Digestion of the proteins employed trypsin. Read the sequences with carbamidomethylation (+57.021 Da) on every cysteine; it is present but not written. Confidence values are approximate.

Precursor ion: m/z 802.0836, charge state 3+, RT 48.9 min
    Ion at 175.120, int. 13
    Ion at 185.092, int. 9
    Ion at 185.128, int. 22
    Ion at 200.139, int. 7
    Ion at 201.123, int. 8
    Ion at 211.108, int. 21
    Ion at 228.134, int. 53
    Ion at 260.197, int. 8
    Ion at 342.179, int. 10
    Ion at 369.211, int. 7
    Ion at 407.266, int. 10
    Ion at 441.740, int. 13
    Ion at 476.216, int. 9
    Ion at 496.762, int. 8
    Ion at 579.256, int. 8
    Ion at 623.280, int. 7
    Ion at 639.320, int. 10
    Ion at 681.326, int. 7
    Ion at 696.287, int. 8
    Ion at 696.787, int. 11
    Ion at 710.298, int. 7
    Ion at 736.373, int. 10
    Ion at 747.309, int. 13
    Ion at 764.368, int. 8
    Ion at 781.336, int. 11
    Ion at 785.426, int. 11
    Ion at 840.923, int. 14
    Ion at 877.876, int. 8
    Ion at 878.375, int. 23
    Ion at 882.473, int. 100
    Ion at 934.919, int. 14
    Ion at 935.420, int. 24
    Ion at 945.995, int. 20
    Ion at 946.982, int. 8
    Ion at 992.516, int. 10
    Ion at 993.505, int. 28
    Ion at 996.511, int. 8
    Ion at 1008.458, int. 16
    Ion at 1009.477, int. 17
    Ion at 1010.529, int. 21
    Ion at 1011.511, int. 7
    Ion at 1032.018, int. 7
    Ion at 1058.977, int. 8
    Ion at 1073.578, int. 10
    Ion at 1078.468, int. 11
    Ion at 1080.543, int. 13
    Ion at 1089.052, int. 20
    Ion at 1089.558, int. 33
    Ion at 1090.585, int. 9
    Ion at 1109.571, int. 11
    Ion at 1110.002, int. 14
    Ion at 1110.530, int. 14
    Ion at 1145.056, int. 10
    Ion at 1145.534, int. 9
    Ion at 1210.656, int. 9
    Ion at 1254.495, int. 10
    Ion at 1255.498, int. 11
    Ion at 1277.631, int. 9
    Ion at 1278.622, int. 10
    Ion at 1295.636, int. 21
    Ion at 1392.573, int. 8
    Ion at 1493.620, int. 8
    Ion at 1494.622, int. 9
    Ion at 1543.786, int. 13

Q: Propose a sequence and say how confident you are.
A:
1) VQNATPLHGFETVQPSYQFIK, 0.99

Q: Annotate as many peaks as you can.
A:
- 882.473: y7
- 228.134: b2
- 1089.558: y19^2+ iso1
- 993.505: y8-NH3
- 1010.529: y8
- 211.108: b2-NH3
- 1295.636: b12
- 1089.052: y19^2+
- 945.995: y16^2+
- 840.923: y14^2+
- 1543.786: y13
- 1080.543: y19-NH3^2+
- 441.740: y7^2+
- 785.426: y6
- 1278.622: b12-NH3
- 407.266: y3
- 992.516: y8-H2O
- 639.320: b12-H2O^2+
- 342.179: b3
- 1277.631: b12-H2O
- 476.216: internal QPSY
- 185.092: internal PS
- 1210.656: y10
- 496.762: y8-H2O^2+
- 996.511: y17^2+
- 260.197: y2
- 201.123: internal TV
- 623.280: internal PSYQF
- 200.139: a2
- 1032.018: y18^2+

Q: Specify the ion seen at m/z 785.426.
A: m/z 785.426, ion y6, the last 6 residues (SYQFIK), charge 1+.

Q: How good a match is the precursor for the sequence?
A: Compared with the calculated m/z (802.0814), the error amounts to +2.8 ppm.